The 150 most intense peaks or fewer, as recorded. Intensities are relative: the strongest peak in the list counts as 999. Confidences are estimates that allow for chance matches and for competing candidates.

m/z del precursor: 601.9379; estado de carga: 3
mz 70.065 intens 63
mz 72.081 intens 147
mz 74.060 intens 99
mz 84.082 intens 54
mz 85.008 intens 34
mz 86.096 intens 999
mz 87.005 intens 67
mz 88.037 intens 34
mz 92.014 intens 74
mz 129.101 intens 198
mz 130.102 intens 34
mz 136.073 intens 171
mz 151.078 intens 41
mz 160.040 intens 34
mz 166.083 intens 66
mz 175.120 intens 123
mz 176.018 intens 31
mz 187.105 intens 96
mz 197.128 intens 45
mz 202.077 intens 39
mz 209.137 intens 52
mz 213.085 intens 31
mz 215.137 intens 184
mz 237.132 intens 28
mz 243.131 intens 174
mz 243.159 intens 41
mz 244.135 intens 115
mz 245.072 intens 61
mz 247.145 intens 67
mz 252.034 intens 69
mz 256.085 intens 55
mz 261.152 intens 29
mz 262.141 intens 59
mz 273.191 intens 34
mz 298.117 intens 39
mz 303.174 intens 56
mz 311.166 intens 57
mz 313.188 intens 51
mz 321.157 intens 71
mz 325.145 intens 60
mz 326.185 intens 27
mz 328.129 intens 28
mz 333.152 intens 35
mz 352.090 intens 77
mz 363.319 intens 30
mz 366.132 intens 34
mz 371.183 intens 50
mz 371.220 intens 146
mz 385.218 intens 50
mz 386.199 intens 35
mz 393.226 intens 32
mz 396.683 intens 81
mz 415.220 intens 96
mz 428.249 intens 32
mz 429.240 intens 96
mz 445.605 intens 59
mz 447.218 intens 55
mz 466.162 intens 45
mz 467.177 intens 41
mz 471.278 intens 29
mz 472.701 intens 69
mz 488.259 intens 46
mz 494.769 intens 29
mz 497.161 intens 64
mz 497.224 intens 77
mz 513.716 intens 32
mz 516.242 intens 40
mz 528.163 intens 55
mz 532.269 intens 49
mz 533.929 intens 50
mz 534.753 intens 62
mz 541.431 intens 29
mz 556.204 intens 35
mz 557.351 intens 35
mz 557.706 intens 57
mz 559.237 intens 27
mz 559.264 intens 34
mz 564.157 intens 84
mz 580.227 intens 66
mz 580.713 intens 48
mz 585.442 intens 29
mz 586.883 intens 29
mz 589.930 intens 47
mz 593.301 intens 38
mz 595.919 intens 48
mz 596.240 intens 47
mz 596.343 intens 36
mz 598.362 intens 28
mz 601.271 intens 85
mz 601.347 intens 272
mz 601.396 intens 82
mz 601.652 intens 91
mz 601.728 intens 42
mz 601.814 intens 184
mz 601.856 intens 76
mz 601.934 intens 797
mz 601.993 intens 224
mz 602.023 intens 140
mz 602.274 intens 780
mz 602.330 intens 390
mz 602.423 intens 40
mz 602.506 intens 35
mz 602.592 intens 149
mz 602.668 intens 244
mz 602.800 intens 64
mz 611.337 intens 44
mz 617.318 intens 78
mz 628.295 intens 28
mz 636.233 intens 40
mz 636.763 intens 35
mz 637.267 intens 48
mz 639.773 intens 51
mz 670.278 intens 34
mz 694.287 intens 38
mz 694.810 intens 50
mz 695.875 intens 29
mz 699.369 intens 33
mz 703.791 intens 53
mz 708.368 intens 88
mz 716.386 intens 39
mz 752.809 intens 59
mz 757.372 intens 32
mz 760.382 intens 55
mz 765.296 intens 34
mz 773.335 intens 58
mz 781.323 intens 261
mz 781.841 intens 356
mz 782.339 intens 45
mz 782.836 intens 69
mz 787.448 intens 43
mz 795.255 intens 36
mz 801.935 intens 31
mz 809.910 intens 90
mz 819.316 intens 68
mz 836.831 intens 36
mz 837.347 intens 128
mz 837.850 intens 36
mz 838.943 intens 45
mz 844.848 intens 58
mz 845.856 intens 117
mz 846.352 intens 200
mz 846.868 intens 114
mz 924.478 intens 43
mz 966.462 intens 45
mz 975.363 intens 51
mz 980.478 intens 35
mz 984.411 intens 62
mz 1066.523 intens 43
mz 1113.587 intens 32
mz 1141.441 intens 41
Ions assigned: y1^2 74.06, y4 532.27, y6 760.38, y8^2 513.72, y14^2 845.86, b2 243.13, y1-H2O 129.10, y3-H2O 385.22, y3-NH3 386.20, y11-H2O^2 694.29, y14-NH3^2 837.35, b10-H2O 1141.44, a2 215.14, parent^3 601.93, Imm-V 72.08, Imm-K-NH3 84.08, Imm-L/I 86.10, Imm-Y 136.07, y1-H2O+i 130.10, y14-NH3^2+i 837.85, y14^2+i 846.35
Likeliest peptide: LEGVESYDIDIEQQK with a calcium ion in place of two protons (+37.947 Da) (unlocalised) - less likely, 35%
Neutral mass: 1802.792 Da

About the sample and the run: Species sampled: Morus alba. Sample details: material: suspension culture cells; extract: total protein, phenol extraction, tryptic digest; treatment: control (unelicited); time: 72 h. Proteolysis: trypsin. Precursors were fragmented using CID; instrument: 6550 iFunnel Q-TOF LC/MS.